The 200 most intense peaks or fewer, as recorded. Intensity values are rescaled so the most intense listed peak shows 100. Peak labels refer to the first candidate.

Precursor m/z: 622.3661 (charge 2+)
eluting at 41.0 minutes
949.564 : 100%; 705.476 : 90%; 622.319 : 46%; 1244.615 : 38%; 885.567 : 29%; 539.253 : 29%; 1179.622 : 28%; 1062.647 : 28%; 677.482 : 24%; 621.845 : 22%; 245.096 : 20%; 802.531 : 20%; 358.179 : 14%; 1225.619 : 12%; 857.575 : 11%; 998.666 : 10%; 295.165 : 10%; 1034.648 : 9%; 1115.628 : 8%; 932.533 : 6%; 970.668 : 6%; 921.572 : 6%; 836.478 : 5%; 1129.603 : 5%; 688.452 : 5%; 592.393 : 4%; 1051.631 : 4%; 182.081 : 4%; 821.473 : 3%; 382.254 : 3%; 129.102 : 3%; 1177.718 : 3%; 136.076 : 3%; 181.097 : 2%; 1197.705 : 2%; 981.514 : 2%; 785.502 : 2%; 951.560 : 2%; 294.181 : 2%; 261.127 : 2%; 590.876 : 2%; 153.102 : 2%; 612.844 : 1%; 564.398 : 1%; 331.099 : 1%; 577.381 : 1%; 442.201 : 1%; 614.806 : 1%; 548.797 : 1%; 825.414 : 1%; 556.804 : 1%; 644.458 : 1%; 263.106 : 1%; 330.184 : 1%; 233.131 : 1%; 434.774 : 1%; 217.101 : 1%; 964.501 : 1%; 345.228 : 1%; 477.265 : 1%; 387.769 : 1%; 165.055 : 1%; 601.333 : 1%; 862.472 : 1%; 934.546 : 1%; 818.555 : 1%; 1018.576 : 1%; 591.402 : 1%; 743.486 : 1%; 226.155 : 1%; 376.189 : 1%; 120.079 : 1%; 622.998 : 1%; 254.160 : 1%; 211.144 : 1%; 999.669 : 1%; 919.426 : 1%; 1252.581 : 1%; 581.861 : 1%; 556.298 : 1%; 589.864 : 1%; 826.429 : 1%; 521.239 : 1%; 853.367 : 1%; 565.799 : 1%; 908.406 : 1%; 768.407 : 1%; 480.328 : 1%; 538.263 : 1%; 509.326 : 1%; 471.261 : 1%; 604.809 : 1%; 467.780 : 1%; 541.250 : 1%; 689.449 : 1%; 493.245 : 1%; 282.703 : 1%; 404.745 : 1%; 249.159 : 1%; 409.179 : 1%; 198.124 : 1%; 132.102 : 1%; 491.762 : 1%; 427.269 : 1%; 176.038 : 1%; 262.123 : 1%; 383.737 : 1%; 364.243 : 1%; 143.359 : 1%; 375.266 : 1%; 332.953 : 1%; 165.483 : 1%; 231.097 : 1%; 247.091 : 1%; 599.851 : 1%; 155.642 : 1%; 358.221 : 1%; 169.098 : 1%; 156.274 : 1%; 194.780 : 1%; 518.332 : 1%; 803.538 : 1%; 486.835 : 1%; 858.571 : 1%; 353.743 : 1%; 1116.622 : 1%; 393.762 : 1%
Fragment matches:
  136.076 imm Y
  182.081 y1
  211.144 internal-PI
  217.101 internal-PM(+15.99)-CO
  226.155 b2
  233.131 internal-M(+15.99)L-CO
  245.096 internal-PM(+15.99)
  254.160 internal-PR
  261.127 internal-M(+15.99)L
  295.165 y2
  358.179 internal-IPM(+15.99)
  364.243 b3-H2O
  382.254 b3
  442.201 y3
  471.261 internal-IIPM(+15.99)
  480.328 internal-RPII
  521.239 y4-H2O
  539.253 y4
  564.398 a5
  577.381 internal-PRPII
  592.393 b5
  677.482 a6
  688.452 b6-NH3
  689.449 b6-NH3 isotope
  705.476 b6
  785.502 b7-NH3
  802.531 b7
  803.538 b7 isotope
  862.472 y7
  885.567 b8-CH4SO
  921.572 a8
  932.533 b8-NH3
  949.564 b8
  1018.576 y8
  1034.648 a9
  1051.631 y9-CH4SO
  1062.647 b9
  1115.628 y9
  1116.622 y9 isotope
Proposed peptide: KPRPIIPM(+15.99)LY [0.99]
Mods: oxidation on M8; Elemental formula: C59H98N14O13S; Matched intensity: 63%; Cleavages seen: 8 of 9; Source protein: Lysine-specific demethylase 4B (KDM4B, O94953); Protein positions: 521-530; Neutral mass: 1242.718 Da

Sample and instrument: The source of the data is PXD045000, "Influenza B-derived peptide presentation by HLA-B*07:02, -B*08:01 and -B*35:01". Species of origin: Homo sapiens. The sample: strain: C1R.B*07:02; material: B-lymphoblastoid cells; genotype: transfected with HLA-B*07:02; treatment: uninfected; extract: HLA class I peptides immunopurified with W6/32 antibody; fraction: pool 9. Protease treatment was omitted before the peptides were measured. Note that the instrument was Q Exactive.